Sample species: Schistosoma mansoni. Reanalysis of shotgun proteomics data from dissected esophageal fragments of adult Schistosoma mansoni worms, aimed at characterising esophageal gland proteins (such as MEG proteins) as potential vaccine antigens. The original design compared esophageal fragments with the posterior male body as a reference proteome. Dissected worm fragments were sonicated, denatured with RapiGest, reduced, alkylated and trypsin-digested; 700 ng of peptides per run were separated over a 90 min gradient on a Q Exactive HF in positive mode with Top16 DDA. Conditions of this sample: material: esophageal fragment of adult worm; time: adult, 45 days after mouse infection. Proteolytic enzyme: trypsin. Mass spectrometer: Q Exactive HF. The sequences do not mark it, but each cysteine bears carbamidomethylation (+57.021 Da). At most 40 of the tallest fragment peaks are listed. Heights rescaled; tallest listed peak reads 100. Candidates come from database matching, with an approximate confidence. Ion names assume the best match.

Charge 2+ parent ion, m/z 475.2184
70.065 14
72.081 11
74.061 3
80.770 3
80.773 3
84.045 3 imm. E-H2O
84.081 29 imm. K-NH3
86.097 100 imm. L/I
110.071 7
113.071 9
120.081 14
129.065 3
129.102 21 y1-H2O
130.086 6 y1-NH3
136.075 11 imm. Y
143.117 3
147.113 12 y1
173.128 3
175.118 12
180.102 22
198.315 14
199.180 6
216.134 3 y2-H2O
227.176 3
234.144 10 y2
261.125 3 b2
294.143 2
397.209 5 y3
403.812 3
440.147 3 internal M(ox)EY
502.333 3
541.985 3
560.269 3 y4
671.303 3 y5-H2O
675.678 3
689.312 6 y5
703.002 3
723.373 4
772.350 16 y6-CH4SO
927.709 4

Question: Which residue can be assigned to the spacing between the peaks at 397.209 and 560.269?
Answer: The residue matching the gap of 163.060 is tyrosine (Y), residue mass 163.063.

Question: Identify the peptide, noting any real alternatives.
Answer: IM(ox)EYYSK (confident, 99%)

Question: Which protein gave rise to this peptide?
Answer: Vacuolar ATP synthase subunit e, putative (G4M0F7), residues 53 to 59; it is shared, with other genes numbering 1.

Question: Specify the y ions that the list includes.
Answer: y1, y2, y3, y4 and y5.